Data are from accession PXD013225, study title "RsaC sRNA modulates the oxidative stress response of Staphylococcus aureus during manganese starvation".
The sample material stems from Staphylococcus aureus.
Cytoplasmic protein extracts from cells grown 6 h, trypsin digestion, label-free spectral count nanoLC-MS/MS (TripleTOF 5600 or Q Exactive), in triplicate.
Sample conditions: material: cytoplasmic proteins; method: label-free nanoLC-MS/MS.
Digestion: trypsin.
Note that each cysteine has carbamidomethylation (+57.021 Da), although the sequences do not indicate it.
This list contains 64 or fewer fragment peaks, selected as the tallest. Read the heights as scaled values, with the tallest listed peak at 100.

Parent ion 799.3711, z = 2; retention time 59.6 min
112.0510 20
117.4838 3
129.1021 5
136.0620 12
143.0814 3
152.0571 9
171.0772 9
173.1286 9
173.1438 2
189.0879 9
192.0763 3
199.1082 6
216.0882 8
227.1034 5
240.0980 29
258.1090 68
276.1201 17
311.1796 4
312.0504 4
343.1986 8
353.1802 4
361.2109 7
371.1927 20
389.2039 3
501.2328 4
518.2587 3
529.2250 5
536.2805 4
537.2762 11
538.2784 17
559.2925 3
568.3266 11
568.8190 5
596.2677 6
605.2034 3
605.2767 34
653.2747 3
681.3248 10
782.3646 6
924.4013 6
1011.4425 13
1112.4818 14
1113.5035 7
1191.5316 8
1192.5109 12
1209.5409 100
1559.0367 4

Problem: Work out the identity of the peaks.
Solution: [(518.2587, "y4"), (681.3248, "y5 +Y"), (924.4013, "y7 +NE"), (1011.4425, "y8 +S"), (1112.4818, "y9 +T"), (1209.5409, "y10 +P"), (605.2767, "y10++"), (189.0879, "b2 +ST"), (276.1201, "b3 +S"), (389.2039, "b4 +L"), (129.1021, "y1-H2O"), (501.2328, "y4-NH3"), (1192.5109, "y10-NH3"), (596.2677, "y10-H2O++"), (171.0772, "b2-H2O"), (258.1090, "b3-H2O"), (371.1927, "b4-H2O"), (1191.5316, "b11-NH3"), (361.2109, "a4"), (199.1082, "int PT"), (529.2250, "int PTSNE")]

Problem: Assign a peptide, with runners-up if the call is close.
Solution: STSLPTSNEYQNEK [confident]

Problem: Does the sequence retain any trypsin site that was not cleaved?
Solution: None were missed.

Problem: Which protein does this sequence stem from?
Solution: Staphylococcal complement inhibitor (scn, Q931M7), residues 32 to 45.

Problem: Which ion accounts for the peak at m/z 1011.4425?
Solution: The ion at m/z 1011.4425 is y8, corresponding to the last 8 residues (SNEYQNEK), charge 1+.